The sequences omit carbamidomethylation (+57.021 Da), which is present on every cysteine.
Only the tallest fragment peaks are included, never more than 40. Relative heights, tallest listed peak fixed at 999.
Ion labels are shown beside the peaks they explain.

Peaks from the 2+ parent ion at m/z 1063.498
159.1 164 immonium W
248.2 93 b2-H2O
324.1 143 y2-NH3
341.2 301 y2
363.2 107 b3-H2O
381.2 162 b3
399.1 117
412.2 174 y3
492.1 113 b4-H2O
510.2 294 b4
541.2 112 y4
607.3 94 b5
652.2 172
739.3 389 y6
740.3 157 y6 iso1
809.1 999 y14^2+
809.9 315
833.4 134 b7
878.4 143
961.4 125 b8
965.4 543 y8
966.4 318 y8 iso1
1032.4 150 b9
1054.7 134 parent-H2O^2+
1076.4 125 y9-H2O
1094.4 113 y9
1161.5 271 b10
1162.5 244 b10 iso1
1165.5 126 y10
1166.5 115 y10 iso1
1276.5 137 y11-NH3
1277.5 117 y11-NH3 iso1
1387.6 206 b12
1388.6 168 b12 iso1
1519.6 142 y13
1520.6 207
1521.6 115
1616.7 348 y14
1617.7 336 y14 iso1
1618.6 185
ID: K[Label:13C(6)15N(2)]EDEPPEQAEPEPTEAWK[Label:13C(6)15N(2)], probability 99%
Theoretical neutral mass: 2124.9822 Da
Matched intensity: 85%
Bonds covered: 11 of 17
Protein: Protein 4.1 (EPB41, P11171)
Organism: Homo sapiens
Observed mass: 2124.981 Da

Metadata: Species: Homo sapiens. Note that the instrument was Orbitrap Fusion. Low-resolution MS/MS; allow 0.5 m/z on fragment masses.